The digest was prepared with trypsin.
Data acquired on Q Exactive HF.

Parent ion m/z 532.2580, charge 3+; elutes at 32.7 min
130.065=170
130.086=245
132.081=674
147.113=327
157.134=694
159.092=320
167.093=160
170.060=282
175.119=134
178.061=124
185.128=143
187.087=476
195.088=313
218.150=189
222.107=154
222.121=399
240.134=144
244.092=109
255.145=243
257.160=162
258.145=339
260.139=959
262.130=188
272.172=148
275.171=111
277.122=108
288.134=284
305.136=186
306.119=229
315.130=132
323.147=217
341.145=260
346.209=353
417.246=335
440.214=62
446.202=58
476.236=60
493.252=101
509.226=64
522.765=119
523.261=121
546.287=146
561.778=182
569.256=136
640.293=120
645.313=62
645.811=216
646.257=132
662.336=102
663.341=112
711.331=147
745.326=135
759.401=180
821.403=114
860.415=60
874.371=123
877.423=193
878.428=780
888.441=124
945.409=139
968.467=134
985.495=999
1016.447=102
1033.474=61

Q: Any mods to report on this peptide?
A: None.

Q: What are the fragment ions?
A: y1 147.113; y2 275.171; y3 346.209; y4 417.246; y5 546.287; y7 759.401; y8 888.441; y9 985.495; y9²⁺ 493.252; y10²⁺ 561.778; b2 288.134; y1-NH3 130.086; y2-H2O 257.160; y2-NH3 258.145; y9-NH3 968.467; y12-H2O²⁺ 645.313; y12-NH3²⁺ 645.811; a2 260.139; internal-QGH 323.147; internal-PEN 341.145; internal-PENV 440.214; internal-WQGH 509.226; internal-PENVE 569.256; internal-PENVEA 640.293; immonium W 159.092

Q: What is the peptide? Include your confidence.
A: {"TWQGHPENVEAAQK": "99%"}